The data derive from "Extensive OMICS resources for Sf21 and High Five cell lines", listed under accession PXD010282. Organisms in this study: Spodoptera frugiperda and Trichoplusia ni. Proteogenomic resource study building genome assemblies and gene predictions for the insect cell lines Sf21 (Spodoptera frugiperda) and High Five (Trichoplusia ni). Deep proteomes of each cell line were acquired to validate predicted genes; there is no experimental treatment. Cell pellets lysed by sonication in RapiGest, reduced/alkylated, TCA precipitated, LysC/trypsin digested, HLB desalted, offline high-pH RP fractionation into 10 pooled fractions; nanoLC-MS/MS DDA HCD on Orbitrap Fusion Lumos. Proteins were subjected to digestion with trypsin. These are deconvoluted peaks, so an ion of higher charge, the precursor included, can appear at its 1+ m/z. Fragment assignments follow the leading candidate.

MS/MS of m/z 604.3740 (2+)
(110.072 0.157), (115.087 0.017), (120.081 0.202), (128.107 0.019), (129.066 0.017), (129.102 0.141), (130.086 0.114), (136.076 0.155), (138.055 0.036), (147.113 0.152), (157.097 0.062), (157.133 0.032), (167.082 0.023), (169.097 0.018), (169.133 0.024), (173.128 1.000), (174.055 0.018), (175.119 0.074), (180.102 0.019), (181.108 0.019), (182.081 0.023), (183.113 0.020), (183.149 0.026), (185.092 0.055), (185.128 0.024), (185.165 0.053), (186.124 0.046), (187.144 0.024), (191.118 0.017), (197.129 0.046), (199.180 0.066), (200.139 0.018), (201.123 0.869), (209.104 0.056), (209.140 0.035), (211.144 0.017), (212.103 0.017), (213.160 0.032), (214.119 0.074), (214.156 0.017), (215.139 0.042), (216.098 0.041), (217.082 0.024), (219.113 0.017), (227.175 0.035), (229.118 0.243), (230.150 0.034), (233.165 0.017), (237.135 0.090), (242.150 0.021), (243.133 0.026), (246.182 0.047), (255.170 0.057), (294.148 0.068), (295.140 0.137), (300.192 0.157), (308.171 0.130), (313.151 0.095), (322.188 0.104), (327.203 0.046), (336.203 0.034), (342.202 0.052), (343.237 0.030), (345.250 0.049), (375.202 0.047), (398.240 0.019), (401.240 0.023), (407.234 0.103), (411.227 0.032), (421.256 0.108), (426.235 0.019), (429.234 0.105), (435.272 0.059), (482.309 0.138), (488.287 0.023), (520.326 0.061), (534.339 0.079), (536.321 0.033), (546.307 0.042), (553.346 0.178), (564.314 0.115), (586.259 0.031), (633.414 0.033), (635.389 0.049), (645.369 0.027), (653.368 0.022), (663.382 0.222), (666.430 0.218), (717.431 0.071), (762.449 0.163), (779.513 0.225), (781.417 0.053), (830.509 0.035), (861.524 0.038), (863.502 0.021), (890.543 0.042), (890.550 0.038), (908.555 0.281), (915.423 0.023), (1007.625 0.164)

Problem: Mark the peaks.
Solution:
- y1, 147.113
- y2, 246.182
- y3, 345.250
- y4, 482.309
- y5, 553.346
- y6, 666.430
- y7, 779.513
- y8, 908.555
- y9, 1007.625
- b2, 201.123
- b3, 300.192
- b4, 429.234
- b8, 863.502
- y1-18, 129.102
- y1-17, 130.086
- y5-17, 536.321
- y8-18, 890.543
- b2-18, 183.113
- b4-18, 411.227
- a2, 173.128
- a4, 401.240
- internal IA-28, 157.133
- internal AH-28, 181.108
- internal IA, 185.128
- internal LV-28, 185.165
- internal II-28, 199.180
- internal AH, 209.104
- internal HV-28, 209.140
- internal LV, 213.160
- internal EI-28, 215.139
- internal II, 227.175
- internal VE, 229.118
- internal HV, 237.135
- internal EI, 243.133
- internal AHV, 308.171
- internal IAH, 322.188
- internal HVV, 336.203
- internal LVE, 342.202
- internal IAHV, 421.256
- internal IIAH, 435.272
- imm(H), 110.072

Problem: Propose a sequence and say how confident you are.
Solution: SLVEIIAHVVK [very strong]

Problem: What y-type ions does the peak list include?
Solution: y1, y2, y3, y4, y5, y6, y7, y8 and y9.

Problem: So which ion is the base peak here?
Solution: Peak at m/z 173.128, assigned a2: the first 2 residues (SL), charge 1+, minus CO.